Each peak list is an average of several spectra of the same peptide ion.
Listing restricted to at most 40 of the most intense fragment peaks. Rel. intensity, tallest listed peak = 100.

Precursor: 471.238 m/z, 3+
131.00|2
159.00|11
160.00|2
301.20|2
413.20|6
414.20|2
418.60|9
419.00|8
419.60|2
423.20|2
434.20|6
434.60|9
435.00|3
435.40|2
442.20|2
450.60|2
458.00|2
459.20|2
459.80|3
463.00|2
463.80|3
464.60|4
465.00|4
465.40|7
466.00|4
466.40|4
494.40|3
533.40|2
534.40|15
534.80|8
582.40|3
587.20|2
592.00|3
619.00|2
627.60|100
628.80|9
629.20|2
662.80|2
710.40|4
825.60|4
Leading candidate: SAWNKPAYFAEK, 99%
Modifications: none
Molecular formula: C67H94N16O18
Explained intensity: 52%
Residues the ladder does not order: S1-A2, P6-Y8, A10-K12
Ion assignments:
- y10+++, 418.60
- b4, 459.20
- b8++, 459.80
- y4, 494.40
- b9++, 533.40
- y9++, 534.40
- y10++, 627.60
- y7, 825.60

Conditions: The origin of the sample is Danio rerio. Fragmentation by CID. Fragment masses are of low resolution, good to about 0.5 m/z.